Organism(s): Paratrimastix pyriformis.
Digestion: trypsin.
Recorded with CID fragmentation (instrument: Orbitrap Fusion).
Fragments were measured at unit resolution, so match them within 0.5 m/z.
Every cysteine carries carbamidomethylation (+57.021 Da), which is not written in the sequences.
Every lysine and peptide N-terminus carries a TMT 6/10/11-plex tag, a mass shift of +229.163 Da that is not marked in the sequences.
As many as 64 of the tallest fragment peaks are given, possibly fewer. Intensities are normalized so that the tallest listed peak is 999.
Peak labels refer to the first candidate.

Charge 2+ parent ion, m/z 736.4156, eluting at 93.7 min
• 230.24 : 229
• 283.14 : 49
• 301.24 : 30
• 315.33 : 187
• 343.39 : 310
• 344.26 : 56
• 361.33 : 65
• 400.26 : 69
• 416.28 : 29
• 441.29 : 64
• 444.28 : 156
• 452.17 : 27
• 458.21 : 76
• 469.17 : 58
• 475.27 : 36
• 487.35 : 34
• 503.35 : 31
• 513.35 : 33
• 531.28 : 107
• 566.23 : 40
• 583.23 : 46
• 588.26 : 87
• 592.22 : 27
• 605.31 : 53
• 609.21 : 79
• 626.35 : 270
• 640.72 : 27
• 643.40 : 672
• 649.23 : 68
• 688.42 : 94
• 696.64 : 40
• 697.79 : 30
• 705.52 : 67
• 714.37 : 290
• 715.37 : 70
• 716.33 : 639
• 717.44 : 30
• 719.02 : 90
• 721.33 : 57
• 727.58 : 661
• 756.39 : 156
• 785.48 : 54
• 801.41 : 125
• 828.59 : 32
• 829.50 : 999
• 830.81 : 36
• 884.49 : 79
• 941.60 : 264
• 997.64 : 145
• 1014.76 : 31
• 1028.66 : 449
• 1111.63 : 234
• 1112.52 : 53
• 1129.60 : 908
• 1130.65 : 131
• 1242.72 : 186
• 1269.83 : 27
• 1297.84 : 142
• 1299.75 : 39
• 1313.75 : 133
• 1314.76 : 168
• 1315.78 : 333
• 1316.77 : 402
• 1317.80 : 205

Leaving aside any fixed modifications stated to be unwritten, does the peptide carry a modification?
No.

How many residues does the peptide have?
A total of 11 residues.

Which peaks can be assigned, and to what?
  361.33 y2
  475.27 y3
  643.40 y5
  756.39 y6
  884.49 y7
  941.60 y8
  1028.66 y9
  1129.60 y10
  343.39 b1
  444.28 b2
  531.28 b3
  588.26 b4
  716.33 b5
  829.50 b6
  997.64 b8
  1111.63 b9
  1297.84 b10
  458.21 y3-NH3
  626.35 y5-NH3
  513.35 b3-H2O
  315.33 a1
  416.28 a2
  503.35 a3
  688.42 a5
  1269.83 a10
  727.58 parent-H2O^2
  717.44 b5 iso1
  1130.65 y10 iso1

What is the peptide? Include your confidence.
LTSGQLPANWR, near certain

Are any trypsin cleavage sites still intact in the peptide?
None were missed.

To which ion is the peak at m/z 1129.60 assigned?
Peak at m/z 1129.60, assigned y10: the last 10 residues (TSGQLPANWR), charge 1+.